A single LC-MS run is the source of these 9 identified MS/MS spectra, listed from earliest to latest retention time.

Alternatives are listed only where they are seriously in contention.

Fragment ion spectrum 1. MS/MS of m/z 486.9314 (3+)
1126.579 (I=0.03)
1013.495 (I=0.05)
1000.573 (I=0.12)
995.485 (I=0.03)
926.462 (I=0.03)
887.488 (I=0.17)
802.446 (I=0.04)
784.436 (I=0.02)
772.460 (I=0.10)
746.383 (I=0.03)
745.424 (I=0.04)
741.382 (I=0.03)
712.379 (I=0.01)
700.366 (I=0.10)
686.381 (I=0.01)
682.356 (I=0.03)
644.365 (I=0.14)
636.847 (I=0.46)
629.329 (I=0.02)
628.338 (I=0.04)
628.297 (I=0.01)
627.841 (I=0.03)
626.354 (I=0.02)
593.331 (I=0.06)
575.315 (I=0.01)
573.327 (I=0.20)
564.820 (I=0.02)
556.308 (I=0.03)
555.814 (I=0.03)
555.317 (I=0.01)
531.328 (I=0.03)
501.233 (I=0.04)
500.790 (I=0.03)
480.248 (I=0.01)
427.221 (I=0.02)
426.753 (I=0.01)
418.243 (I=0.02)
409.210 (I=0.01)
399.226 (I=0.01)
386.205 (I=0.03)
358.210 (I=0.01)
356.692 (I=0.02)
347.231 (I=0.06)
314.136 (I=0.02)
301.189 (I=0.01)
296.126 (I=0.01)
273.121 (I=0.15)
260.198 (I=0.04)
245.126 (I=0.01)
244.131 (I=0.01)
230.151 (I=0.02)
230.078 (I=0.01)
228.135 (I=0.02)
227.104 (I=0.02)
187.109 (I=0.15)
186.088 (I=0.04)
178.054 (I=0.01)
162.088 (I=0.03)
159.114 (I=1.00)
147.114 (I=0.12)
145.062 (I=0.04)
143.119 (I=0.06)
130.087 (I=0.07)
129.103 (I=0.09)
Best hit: SVSGQLDKAPESIK (near certain, 99%)
Modifications: none; Cleavages seen: 12 of 13; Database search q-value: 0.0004; From protein: Similar to catabolite gene activator (CAMP receptor protein, cAMP-regulatory protein) (crp, Q1PVG3); Neutral mass: 1457.772 Da
Fragment matches: 147.114 -> y1; 260.198 -> y2; 347.231 -> y3; 573.327 -> y5; 644.365 -> y6; 772.460 -> y7; 887.488 -> y8; 1000.573 -> y9; 500.790 -> y9²⁺; 564.820 -> y10²⁺; 593.331 -> y11²⁺; 636.847 -> y12²⁺; 686.381 -> y13²⁺; 187.109 -> b2; 129.103 -> y1-H2O; 130.087 -> y1-NH3; 555.317 -> y5-H2O; 626.354 -> y6-H2O; 555.814 -> y10-H2O²⁺; 627.841 -> y12-H2O²⁺; 628.338 -> y12-NH3²⁺; 159.114 -> a2; 145.062 -> internal SG; 186.088 -> internal GQ; 227.104 -> internal PE; 244.131 -> internal DK; 273.121 -> internal SGQ; 296.126 -> internal PES-H2O; 314.136 -> internal PES; 386.205 -> internal SGQL; 427.221 -> internal PESI

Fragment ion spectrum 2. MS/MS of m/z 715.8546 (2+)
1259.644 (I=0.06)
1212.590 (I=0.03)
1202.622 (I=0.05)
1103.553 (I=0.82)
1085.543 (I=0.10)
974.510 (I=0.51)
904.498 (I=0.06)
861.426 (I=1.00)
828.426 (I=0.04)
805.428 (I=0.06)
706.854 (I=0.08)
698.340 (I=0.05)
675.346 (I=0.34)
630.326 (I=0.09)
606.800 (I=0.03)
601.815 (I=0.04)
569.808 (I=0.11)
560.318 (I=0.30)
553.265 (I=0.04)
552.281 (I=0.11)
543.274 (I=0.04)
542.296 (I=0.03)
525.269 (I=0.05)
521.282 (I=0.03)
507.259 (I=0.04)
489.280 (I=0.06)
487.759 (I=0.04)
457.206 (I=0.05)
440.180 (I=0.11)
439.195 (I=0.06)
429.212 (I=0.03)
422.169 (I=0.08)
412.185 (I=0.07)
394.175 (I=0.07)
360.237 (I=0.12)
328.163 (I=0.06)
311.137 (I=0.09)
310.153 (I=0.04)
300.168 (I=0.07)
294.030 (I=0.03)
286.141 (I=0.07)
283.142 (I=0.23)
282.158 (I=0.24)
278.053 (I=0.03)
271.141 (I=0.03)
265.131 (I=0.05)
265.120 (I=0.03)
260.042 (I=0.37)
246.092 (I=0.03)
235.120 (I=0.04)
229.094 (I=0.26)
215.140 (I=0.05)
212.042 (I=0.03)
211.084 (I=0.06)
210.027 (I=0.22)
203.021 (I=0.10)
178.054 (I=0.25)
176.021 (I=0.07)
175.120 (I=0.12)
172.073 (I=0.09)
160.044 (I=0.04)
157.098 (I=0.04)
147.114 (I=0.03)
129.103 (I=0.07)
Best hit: GNGVEIWDAEGKR (near certain, 99%)
Modifications: none; Cleavages seen: 10 of 12; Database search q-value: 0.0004; From protein: Acetylornithine aminotransferase (argD, Q1PX83); Neutral mass: 1429.695 Da
Fragment matches: 175.120 -> y1; 360.237 -> y3; 489.280 -> y4; 560.318 -> y5; 675.346 -> y6; 861.426 -> y7; 974.510 -> y8; 487.759 -> y8²⁺; 1103.553 -> y9; 552.281 -> y9²⁺; 1202.622 -> y10; 601.815 -> y10²⁺; 1259.644 -> y11; 630.326 -> y11²⁺; 172.073 -> b2; 229.094 -> b3; 328.163 -> b4; 457.206 -> b5; 1085.543 -> y9-H2O; 543.274 -> y9-H2O²⁺; 211.084 -> b3-H2O; 310.153 -> b4-H2O; 311.137 -> b4-NH3; 439.195 -> b5-H2O; 440.180 -> b5-NH3; 553.265 -> b6-NH3; 300.168 -> a4; 429.212 -> a5; 706.854 -> parent-H2O²⁺; 129.103 -> internal GV-CO; 157.098 -> internal GV; 271.141 -> internal NGV; 286.141 -> internal GVE

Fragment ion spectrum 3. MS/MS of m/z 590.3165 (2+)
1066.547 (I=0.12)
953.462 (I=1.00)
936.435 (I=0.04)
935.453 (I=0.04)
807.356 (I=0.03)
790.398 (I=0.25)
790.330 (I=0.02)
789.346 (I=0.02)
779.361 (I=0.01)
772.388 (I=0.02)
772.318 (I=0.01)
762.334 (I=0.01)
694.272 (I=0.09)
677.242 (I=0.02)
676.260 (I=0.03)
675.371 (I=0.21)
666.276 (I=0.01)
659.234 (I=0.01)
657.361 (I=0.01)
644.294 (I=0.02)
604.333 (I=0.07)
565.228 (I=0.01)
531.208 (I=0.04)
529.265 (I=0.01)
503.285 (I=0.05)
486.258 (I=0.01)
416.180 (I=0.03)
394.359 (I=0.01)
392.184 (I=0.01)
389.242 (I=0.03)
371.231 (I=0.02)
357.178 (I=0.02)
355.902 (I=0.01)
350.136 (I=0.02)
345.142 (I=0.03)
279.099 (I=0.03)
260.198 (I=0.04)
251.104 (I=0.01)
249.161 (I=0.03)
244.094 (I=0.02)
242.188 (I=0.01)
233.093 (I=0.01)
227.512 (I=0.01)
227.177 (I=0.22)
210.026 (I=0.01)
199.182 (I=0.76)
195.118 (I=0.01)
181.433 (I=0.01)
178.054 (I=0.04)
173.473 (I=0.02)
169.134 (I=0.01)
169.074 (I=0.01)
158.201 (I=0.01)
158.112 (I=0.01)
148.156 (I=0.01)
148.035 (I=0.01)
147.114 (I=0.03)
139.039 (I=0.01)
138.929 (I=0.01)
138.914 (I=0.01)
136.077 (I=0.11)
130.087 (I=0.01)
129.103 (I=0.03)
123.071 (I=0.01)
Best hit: IIYDATNEIK (near certain, 99%)
Modifications: none; Cleavages seen: 9 of 9; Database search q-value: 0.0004; From protein: Translation initiation factor IF-2 (infB, Q1Q1G5); Neutral mass: 1178.618 Da
Fragment matches: 147.114 -> y1; 260.198 -> y2; 389.242 -> y3; 503.285 -> y4; 604.333 -> y5; 675.371 -> y6; 790.398 -> y7; 953.462 -> y8; 1066.547 -> y9; 227.177 -> b2; 129.103 -> y1-H2O; 130.087 -> y1-NH3; 242.188 -> y2-H2O; 371.231 -> y3-H2O; 486.258 -> y4-NH3; 657.361 -> y6-H2O; 772.388 -> y7-H2O; 935.453 -> y8-H2O; 936.435 -> y8-NH3; 199.182 -> a2; 244.094 -> internal NE; 251.104 -> internal YD-CO; 279.099 -> internal YD; 345.142 -> internal TNE; 350.136 -> internal YDA; 357.178 -> internal NEI; 392.184 -> internal IYD; 416.180 -> internal ATNE; 136.077 -> immonium Y

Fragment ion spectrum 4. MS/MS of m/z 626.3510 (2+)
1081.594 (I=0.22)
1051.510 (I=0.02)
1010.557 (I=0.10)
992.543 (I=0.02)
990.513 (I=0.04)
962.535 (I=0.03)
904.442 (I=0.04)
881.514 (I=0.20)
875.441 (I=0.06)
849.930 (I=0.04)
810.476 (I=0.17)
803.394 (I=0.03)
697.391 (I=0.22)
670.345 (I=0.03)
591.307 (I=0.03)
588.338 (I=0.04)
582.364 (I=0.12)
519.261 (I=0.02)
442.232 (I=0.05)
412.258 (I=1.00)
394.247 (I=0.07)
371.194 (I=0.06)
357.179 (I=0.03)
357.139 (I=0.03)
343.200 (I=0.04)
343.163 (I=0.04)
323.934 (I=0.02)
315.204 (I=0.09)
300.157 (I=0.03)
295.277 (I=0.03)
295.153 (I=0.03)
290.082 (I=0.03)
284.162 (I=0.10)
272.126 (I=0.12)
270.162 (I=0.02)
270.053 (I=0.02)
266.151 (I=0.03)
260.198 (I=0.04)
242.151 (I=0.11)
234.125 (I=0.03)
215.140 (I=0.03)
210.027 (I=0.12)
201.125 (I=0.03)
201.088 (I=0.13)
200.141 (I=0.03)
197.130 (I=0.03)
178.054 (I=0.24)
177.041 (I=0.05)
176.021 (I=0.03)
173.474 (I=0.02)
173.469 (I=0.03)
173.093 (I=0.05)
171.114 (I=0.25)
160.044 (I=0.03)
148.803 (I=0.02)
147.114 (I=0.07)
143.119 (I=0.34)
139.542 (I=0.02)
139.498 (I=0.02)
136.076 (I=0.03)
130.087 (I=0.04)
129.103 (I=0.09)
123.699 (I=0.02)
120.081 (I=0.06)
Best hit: AVAEALDGLPPAK (near certain, 99%)
Modifications: none; Cleavages seen: 9 of 12; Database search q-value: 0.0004; From protein: Scaffold protein (nifU, Q1PY51); Neutral mass: 1250.687 Da
Fragment matches: 147.114 -> y1; 315.204 -> y3; 412.258 -> y4; 582.364 -> y6; 697.391 -> y7; 810.476 -> y8; 881.514 -> y9; 1010.557 -> y10; 1081.594 -> y11; 171.114 -> b2; 242.151 -> b3; 371.194 -> b4; 442.232 -> b5; 670.345 -> b7; 129.103 -> y1-H2O; 130.087 -> y1-NH3; 200.141 -> y2-H2O; 201.125 -> y2-NH3; 394.247 -> y4-H2O; 992.543 -> y10-H2O; 143.119 -> a2; 343.200 -> a4; 173.093 -> internal AE-CO; 201.088 -> internal AE; 266.151 -> internal PPA; 272.126 -> internal AEA; 300.157 -> internal VAE; 357.179 -> internal ALDG

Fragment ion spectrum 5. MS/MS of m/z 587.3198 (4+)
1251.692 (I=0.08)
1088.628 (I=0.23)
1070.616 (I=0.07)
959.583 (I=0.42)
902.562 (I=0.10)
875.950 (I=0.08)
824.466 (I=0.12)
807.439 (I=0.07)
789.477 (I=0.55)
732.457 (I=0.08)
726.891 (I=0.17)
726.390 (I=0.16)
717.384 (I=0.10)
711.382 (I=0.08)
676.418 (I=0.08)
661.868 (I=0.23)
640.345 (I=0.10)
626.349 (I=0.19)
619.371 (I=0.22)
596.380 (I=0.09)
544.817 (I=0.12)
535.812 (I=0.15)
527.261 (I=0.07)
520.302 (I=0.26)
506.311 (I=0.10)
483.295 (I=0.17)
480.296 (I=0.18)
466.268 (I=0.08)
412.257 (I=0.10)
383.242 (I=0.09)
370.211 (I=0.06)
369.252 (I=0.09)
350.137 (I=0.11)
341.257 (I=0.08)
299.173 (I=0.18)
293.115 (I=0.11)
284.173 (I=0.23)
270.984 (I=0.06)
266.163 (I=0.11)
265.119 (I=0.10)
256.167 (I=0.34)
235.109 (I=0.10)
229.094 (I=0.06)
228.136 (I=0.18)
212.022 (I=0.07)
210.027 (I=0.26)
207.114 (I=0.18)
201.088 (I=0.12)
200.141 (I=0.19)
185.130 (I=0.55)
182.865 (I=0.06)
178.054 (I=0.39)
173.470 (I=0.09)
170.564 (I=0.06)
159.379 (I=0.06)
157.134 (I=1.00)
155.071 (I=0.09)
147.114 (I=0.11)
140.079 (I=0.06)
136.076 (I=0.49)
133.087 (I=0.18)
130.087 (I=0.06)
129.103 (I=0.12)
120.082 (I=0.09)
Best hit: ALAININNAEAYEGLGLVHVHK (near certain, 99%)
Modifications: none; Cleavages seen: 19 of 21; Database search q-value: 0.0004; From protein: Similar to Tpr region of human peroxisomal targeting signal-1 receptor Pex5 (KsCSTR_11710, Q1PYD6); Neutral mass: 2345.250 Da
Fragment matches: 147.114 -> y1; 284.173 -> y2; 383.242 -> y3; 520.302 -> y4; 619.371 -> y5; 732.457 -> y6; 789.477 -> y7; 902.562 -> y8; 959.583 -> y9; 480.296 -> y9²⁺; 1088.628 -> y10; 544.817 -> y10²⁺; 1251.692 -> y11; 626.349 -> y11²⁺; 661.868 -> y12²⁺; 726.390 -> y13²⁺; 875.950 -> y16²⁺; 185.130 -> b2; 256.167 -> b3; 369.252 -> b4; 483.295 -> b5; 596.380 -> b6; 824.466 -> b8; 129.103 -> y1-H2O; 130.087 -> y1-NH3; 266.163 -> y2-H2O; 1070.616 -> y10-H2O; 535.812 -> y10-H2O²⁺; 717.384 -> y13-H2O²⁺; 466.268 -> b5-NH3; 807.439 -> b8-NH3; 157.134 -> a2; 341.257 -> a4; 200.141 -> internal IN-CO; 201.088 -> internal AE; 207.114 -> internal AY-CO; 228.136 -> internal IN; 229.094 -> internal NN; 235.109 -> internal AY; 265.119 -> internal YE-CO; 293.115 -> internal YE; 299.173 -> internal AIN; 350.137 -> internal YEG; 412.257 -> internal LAIN; 136.076 -> immonium Y; 726.891 -> y13²⁺ iso1

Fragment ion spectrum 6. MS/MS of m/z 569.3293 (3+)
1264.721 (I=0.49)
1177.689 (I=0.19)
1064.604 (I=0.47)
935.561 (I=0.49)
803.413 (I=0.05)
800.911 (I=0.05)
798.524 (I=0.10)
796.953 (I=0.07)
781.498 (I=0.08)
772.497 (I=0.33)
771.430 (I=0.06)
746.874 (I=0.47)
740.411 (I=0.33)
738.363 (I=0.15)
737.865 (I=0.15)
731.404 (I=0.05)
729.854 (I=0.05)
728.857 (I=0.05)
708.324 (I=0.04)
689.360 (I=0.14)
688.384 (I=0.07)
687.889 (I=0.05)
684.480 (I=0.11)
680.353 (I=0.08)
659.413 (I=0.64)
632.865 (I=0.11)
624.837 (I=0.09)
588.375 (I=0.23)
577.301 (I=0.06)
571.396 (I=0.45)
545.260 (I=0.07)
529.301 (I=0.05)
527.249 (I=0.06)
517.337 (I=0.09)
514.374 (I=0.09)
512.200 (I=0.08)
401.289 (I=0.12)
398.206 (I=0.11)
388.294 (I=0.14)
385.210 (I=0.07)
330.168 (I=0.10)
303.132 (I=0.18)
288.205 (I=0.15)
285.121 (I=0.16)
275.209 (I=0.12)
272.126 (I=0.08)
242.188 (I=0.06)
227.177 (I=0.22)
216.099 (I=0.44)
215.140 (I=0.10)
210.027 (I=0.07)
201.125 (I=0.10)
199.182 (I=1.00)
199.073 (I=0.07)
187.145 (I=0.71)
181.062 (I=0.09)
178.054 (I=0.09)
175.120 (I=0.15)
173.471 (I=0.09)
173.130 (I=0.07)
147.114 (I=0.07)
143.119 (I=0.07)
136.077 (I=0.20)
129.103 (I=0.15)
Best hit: IISQSLEYIAAELKK (near certain, 99%)
Modifications: none; Cleavages seen: 13 of 14; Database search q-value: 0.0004; Neutral mass: 1704.966 Da
Fragment matches: 147.114 -> y1; 275.209 -> y2; 388.294 -> y3; 517.337 -> y4; 588.375 -> y5; 659.413 -> y6; 772.497 -> y7; 935.561 -> y8; 1064.604 -> y9; 1177.689 -> y10; 1264.721 -> y11; 632.865 -> y11²⁺; 740.411 -> y13²⁺; 796.953 -> y14²⁺; 227.177 -> b2; 529.301 -> b5; 771.430 -> b7; 129.103 -> y1-H2O; 687.889 -> y12-H2O²⁺; 688.384 -> y12-NH3²⁺; 731.404 -> y13-H2O²⁺; 199.182 -> a2; 173.130 -> internal IS-CO; 201.125 -> internal IS; 216.099 -> internal SQ; 242.188 -> internal LK; 272.126 -> internal AAE; 285.121 -> internal SQS-H2O; 303.132 -> internal SQS; 330.168 -> internal SLE; 385.210 -> internal IAAE; 136.077 -> immonium Y

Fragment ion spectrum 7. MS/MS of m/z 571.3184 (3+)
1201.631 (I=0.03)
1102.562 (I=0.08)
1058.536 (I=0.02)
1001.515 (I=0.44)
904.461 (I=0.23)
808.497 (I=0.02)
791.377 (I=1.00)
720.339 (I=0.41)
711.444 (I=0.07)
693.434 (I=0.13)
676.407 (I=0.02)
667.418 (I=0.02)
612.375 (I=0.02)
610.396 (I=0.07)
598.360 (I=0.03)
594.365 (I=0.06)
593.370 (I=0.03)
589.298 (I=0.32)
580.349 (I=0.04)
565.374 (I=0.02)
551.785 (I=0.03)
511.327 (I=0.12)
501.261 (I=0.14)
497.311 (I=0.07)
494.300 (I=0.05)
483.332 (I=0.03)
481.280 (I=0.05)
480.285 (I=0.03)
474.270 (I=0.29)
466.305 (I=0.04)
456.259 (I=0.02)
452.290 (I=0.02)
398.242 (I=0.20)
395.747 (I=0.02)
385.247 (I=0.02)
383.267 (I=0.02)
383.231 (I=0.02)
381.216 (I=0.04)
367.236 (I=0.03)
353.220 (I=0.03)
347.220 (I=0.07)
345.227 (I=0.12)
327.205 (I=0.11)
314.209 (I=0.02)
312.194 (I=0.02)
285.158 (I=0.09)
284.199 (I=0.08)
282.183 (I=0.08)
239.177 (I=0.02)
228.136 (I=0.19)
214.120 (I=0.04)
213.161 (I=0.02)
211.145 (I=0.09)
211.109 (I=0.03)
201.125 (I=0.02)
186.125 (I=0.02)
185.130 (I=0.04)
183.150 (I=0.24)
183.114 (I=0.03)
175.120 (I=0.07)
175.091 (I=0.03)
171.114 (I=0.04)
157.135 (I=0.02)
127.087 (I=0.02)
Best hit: INVALVTPIAMDEGLR (near certain, 99%)
Modifications: none; Cleavages seen: 13 of 15; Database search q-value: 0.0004; Neutral mass: 1710.933 Da
Fragment matches: 175.120 -> y1; 345.227 -> y3; 474.270 -> y4; 589.298 -> y5; 720.339 -> y6; 791.377 -> y7; 904.461 -> y8; 1001.515 -> y9; 501.261 -> y9²⁺; 1102.562 -> y10; 551.785 -> y10²⁺; 1201.631 -> y11; 228.136 -> b2; 327.205 -> b3; 398.242 -> b4; 511.327 -> b5; 610.396 -> b6; 711.444 -> b7; 808.497 -> b8; 456.259 -> y4-H2O; 211.109 -> b2-NH3; 381.216 -> b4-NH3; 494.300 -> b5-NH3; 593.370 -> b6-NH3; 693.434 -> b7-H2O; 483.332 -> a5; 157.135 -> internal AL-CO; 171.114 -> internal VA; 183.114 -> internal VT-H2O; 183.150 -> internal PI-CO; 185.130 -> internal AL; 186.125 -> internal NV-CO; 201.125 -> internal VT; 211.145 -> internal PI; 213.161 -> internal LV; 214.120 -> internal NV; 282.183 -> internal PIA; 284.199 -> internal VAL; 285.158 -> internal NVA; 312.194 -> internal TPI; 314.209 -> internal LVT; 383.231 -> internal TPIA; 383.267 -> internal VALV; 385.247 -> internal ALVT

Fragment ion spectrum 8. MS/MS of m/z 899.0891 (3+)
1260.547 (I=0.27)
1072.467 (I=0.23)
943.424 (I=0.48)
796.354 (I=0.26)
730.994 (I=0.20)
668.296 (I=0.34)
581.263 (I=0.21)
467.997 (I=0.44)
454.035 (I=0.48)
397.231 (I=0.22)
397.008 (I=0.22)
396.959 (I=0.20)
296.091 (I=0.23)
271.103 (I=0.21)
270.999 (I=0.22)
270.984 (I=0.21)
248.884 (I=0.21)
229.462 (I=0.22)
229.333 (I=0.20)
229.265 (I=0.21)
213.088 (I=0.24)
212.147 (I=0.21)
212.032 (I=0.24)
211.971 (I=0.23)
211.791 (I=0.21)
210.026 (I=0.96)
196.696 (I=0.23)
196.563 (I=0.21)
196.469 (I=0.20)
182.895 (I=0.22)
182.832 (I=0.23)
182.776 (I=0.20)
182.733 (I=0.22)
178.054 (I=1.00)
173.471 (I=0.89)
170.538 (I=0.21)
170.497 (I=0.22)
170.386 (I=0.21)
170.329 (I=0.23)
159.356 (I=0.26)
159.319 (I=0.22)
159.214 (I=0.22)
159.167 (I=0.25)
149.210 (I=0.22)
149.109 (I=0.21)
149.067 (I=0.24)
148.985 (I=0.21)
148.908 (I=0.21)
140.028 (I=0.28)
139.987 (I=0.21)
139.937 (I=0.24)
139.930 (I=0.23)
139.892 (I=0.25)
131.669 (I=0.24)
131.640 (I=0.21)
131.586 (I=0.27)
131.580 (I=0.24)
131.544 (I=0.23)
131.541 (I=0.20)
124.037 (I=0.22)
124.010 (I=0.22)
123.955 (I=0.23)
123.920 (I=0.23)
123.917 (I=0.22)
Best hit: GTTEGLIFGVPDFTSTEFQSSMTDK (very likely, 90%)
Modifications: none; Cleavages seen: 6 of 24; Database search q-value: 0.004; From protein: Class I small soluble cyt c (naxS, Q1Q7P3); Neutral mass: 2694.245 Da
Fragment matches: 581.263 -> y5; 668.296 -> y6; 796.354 -> y7; 943.424 -> y8; 1072.467 -> y9; 1260.547 -> y11

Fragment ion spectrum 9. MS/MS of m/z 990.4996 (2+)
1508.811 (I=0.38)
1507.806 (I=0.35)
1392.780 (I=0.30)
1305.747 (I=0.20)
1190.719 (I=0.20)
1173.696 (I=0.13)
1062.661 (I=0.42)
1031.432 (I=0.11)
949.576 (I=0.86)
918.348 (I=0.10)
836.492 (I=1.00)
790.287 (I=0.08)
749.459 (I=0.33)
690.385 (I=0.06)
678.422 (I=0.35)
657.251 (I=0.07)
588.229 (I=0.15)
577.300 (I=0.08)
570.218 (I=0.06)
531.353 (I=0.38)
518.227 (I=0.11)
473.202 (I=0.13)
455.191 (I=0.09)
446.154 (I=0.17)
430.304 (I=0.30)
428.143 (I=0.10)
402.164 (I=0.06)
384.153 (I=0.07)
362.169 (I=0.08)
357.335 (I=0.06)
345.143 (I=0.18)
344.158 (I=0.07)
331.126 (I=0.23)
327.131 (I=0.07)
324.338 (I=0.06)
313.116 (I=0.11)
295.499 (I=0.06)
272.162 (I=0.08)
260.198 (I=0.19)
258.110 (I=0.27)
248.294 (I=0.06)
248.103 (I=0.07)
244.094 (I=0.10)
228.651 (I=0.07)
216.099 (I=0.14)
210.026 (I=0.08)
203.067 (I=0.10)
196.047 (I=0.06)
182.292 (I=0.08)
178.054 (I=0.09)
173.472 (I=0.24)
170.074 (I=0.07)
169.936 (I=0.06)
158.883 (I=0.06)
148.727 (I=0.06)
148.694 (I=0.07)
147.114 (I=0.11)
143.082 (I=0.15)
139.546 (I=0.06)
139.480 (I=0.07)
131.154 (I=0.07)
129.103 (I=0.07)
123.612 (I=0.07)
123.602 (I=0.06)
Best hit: AADSQDSDQLLSAFTGLLK (near certain, 99%)
Modifications: none; Cleavages seen: 16 of 18; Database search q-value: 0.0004; Neutral mass: 1978.985 Da
Fragment matches: 147.114 -> y1; 260.198 -> y2; 430.304 -> y4; 531.353 -> y5; 678.422 -> y6; 749.459 -> y7; 836.492 -> y8; 949.576 -> y9; 1062.661 -> y10; 1190.719 -> y11; 1305.747 -> y12; 1392.780 -> y13; 1507.806 -> y14; 143.082 -> b2; 258.110 -> b3; 345.143 -> b4; 473.202 -> b5; 588.229 -> b6; 790.287 -> b8; 918.348 -> b9; 1031.432 -> b10; 129.103 -> y1-H2O; 1173.696 -> y11-NH3; 327.131 -> b4-H2O; 455.191 -> b5-H2O; 570.218 -> b6-H2O; 657.251 -> b7-H2O; 203.067 -> internal DS; 216.099 -> internal SQ; 244.094 -> internal QD; 272.162 -> internal LSA; 313.116 -> internal DSQ-H2O; 331.126 -> internal DSQ; 402.164 -> internal ADSQ; 446.154 -> internal DSQD; 1508.811 -> y14 iso1

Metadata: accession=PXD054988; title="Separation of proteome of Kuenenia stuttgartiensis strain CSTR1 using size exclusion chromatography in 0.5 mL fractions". Species sampled: Candidatus Kuenenia stuttgartensis. Conditions of this sample: run type: fraction series; strain: CSTR1; material: cell extract; extract: size exclusion fraction F18 (0.5 mL); fraction: F18. Peptides were produced with trypsin as the protease. MS instrument: Orbitrap Fusion | fragmentation: HCD.